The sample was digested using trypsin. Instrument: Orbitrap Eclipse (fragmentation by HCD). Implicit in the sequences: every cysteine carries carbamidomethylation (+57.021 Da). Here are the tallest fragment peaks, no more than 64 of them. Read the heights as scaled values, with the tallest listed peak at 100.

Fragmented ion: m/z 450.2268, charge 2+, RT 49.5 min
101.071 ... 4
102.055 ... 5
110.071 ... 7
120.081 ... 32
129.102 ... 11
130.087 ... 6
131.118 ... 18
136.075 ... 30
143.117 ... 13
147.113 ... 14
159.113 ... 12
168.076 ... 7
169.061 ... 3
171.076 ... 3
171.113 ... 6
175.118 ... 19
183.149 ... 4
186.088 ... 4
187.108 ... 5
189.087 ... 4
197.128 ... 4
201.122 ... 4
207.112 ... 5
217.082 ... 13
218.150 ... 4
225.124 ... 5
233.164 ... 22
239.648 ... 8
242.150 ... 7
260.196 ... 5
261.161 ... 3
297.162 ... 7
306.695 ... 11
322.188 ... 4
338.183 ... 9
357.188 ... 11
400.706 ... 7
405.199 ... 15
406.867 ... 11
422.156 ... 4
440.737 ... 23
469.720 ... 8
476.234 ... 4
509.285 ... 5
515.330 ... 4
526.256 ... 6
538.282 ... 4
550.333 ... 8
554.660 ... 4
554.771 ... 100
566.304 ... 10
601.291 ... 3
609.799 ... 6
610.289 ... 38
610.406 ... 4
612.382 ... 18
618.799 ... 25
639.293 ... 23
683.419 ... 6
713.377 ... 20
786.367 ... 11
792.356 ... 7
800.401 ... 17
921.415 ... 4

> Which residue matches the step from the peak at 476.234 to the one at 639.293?
The distance between the peaks is 163.059, which fits the residue mass of tyrosine (Y), 163.063.

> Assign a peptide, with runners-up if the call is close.
LFYEEAK (99%)

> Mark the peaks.
E immonium = 102.055; F immonium = 120.081; y1-H2O = 129.102; y1-NH3 = 130.087; Y immonium = 136.075; y1 = 147.113; y2-NH3 = 201.122; y2 = 218.150; a2 = 233.164; b2 = 261.161; internal YEE = 422.156; y4 = 476.234; y5 = 639.293; y6 = 786.367

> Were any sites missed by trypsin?
Missed sites: 0.

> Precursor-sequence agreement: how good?
Error -5.1 ppm vs. calculated m/z 450.2291.

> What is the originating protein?
FERM domain-containing protein 8 (LOC100768591, A0A9J7JLL3), residues 147 to 153 (other genes whose proteins hold it: 2).